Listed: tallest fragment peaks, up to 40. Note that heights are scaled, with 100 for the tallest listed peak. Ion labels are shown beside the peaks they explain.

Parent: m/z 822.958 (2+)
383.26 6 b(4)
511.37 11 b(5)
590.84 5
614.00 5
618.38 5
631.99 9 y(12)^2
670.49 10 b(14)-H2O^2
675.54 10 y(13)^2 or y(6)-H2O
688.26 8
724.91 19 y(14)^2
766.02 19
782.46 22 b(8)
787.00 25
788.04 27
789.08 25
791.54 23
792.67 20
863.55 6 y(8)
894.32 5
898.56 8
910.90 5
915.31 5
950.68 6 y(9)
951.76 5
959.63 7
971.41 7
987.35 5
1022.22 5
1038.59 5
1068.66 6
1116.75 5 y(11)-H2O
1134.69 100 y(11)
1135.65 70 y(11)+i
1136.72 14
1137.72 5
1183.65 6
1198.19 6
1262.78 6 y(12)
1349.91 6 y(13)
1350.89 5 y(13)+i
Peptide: PVVSKPSSGLSFGNIR
ID confidence: 90%
Runners-up: nothing close
Molecular formula: C73H121N21O22; Matched intensity: 53%; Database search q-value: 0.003; Observed mass: 1643.901 Da; Peptide ends: one end was not made by the enzyme

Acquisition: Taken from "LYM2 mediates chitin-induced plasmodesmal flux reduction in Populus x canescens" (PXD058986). Organism: Populus tremula x Populus alba. The digesting enzyme was trypsin. Run on LTQ Orbitrap Velos. The fragment scans are low resolution (about ±0.5 m/z).